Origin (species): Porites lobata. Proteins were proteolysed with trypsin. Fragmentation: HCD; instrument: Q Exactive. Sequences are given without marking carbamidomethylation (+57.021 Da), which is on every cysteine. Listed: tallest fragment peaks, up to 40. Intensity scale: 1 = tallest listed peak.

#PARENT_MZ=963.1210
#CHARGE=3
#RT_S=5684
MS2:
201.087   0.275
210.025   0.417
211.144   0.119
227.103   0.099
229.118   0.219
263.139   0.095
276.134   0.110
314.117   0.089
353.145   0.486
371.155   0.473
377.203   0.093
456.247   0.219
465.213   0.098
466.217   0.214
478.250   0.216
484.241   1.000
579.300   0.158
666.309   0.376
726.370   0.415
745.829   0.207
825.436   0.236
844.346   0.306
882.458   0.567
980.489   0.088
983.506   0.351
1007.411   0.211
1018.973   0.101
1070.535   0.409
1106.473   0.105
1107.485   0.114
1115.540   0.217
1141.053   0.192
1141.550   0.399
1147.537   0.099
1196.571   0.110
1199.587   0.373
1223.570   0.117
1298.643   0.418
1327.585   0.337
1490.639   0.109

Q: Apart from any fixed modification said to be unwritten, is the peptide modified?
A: The answer is no.

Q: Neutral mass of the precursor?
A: Multiplying (m/z − 1.00728) by 3 gives a neutral mass of 2886.341 Da.

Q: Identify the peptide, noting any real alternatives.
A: DPSAIPWSESGAEYVVESTGVFTTTEK, probability 99%

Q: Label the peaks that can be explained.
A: int(AE) (201.087) | int(IP) (211.144) | int(VE) (229.118) | int(YV) (263.139) | b4-H2O (353.145) | b4 (371.155) | y3 (377.203) | a5 (456.247) | y4 (478.250) | b5 (484.241) | y5 (579.300) | y6 (726.370) | y7 (825.436) | y8 (882.458) | y9 (983.506) | y10 (1070.535) | y11 (1199.587) | y12 (1298.643) | b13 (1327.585) | b14 (1490.639)